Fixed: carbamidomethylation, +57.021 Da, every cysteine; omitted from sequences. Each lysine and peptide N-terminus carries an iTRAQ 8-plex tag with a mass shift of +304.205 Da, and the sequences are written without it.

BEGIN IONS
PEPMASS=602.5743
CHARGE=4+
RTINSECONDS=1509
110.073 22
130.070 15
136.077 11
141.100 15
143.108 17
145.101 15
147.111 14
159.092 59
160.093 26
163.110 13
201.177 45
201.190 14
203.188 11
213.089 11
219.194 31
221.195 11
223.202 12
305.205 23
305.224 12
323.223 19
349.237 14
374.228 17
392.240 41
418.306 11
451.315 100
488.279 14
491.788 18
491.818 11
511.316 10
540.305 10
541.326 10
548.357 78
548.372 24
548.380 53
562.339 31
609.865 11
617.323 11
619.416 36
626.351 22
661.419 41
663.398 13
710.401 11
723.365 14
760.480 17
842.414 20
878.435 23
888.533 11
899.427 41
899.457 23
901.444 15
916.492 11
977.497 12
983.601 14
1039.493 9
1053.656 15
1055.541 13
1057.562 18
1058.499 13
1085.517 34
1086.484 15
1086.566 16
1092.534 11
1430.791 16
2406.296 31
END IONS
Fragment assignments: immonium H = 110.073 | y4 = 488.279 | b4(2+) = 541.326 | b5(2+) = 609.865 | y5 = 617.323 | y7 = 878.435 | y8 = 977.497 | y9 = 1092.534 | b7 = 1430.791
Proposed sequence: KMNVHPDVNFEELAR - highly likely
Modified residues: only the fixed ones | Theoretical neutral mass: 2406.2939 Da | Bonds covered: 7 of 14 | Neutral mass: 2406.268 Da | Stretches of unproven order: K1-V4, N9-F10, E12-R15

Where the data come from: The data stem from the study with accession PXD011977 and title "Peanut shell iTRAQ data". Organism: Arachis hypogaea. Sample details: run type: fraction series; material: shell; extract: high-pH reversed-phase peptide fraction; itraq channels: mixed treatment conditions. Digestion of the proteins employed trypsin. MS instrument: TripleTOF 5600.